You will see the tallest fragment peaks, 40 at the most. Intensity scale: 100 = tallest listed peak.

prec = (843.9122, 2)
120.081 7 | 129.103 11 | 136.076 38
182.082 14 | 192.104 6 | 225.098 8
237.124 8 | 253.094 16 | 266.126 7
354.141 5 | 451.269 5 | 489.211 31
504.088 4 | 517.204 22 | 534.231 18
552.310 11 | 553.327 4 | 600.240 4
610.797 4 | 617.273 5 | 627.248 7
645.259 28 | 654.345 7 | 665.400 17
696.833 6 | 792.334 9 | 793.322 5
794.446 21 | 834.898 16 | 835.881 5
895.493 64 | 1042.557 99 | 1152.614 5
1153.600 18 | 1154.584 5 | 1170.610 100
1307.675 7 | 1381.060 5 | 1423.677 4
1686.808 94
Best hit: YTDHQFTELTRLY
ID confidence: almost certain
Monoisotopic mass: 1685.8049 Da | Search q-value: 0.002 | Neutral mass: 1685.810 Da
Annotated peaks:
120.081 7 <Imm-F> | 129.103 11 <?> | 136.076 38 <Imm-Y>
182.082 14 <y1> | 192.104 6 <?> | 225.098 8 <int. DH-CO>
237.124 8 <a2> | 253.094 16 <int. DH> | 266.126 7 <int. HQ>
354.141 5 <int. TDH> | 451.269 5 <y3> | 489.211 31 <a4>
504.088 4 <?> | 517.204 22 <b4> | 534.231 18 <?>
552.310 11 <y4> | 553.327 4 <?> | 600.240 4 <?>
610.797 4 <?> | 617.273 5 <a5> | 627.248 7 <b5-H2O>
645.259 28 <b5> | 654.345 7 <y10^2+> | 665.400 17 <y5>
696.833 6 <b11^2+> | 792.334 9 <b6> | 793.322 5 <?>
794.446 21 <y6> | 834.898 16 <p-H2O^2+> | 835.881 5 <?>
895.493 64 <y7> | 1042.557 99 <y8> | 1152.614 5 <y9-H2O>
1153.600 18 <y9-NH3> | 1154.584 5 <?> | 1170.610 100 <y9>
1307.675 7 <y10> | 1381.060 5 <?> | 1423.677 4 <?>
1686.808 94 <p>

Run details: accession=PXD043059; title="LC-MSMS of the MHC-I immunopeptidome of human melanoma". The sample comes from Homo sapiens. Conditions of this sample: extract: MHC class I immunoprecipitated peptides. The peptides under study were measured in the absence of a protease digestion step. The data come from orbitrap.